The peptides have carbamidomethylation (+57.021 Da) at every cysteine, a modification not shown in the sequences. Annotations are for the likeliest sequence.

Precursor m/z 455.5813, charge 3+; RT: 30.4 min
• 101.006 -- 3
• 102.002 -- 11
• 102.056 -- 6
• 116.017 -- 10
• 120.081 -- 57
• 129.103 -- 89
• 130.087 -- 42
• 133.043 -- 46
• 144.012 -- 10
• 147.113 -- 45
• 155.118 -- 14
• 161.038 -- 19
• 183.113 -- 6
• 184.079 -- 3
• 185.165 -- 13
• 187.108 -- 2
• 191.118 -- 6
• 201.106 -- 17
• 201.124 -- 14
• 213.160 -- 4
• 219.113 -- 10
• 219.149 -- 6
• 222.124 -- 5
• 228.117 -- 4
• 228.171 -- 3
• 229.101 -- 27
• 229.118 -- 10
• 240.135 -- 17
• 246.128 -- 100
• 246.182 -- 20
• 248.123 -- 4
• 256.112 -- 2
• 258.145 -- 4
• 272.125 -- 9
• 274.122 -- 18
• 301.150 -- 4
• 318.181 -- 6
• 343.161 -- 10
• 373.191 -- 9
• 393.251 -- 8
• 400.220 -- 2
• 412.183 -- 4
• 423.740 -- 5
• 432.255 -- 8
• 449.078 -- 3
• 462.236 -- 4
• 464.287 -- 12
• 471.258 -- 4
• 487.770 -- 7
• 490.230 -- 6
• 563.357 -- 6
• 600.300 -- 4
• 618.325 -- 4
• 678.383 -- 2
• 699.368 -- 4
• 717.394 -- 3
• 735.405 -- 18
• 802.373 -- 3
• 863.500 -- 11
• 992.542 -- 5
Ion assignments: 147.113 y1; 246.182 y2; 393.251 y3; 464.287 y4; 563.357 y5; 678.383 y6; 735.405 y7; 863.500 y8; 432.255 y8^2+; 992.542 y9; 274.122 b2; 373.191 b3; 802.373 b7; 129.103 y1-18; 130.087 y1-17; 228.171 y2-18; 717.394 y7-18; 423.740 y8-17^2+; 487.770 y9-18^2+; 256.112 b2-18; 133.043 a1; 246.128 a2; 185.165 int LV-28; 191.118 int AF-28; 201.124 int VE-28; 213.160 int LV; 219.113 int AF; 229.118 int VE; 240.135 int EK-18; 258.145 int EK; 272.125 int GDV; 301.150 int KGD; 318.181 int VAF; 343.161 int GDVA; 400.220 int KGDV; 102.056 imm. E; 120.081 imm. F
ID: CLVEKGDVAFVK
Chance of being right: 99%
PTMs: only the fixed ones; Elemental formula: C61H101N15O18S; Monoisotopic mass: 1363.7170 Da; Bonds covered: 10 of 11; Observed mass: 1363.722 Da; Order not fixed by the main ion series: C1-L2

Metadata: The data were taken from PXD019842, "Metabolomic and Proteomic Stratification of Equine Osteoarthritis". Sample species: Equus caballus. For digestion, trypsin was used. The measurements were made on Q Exactive.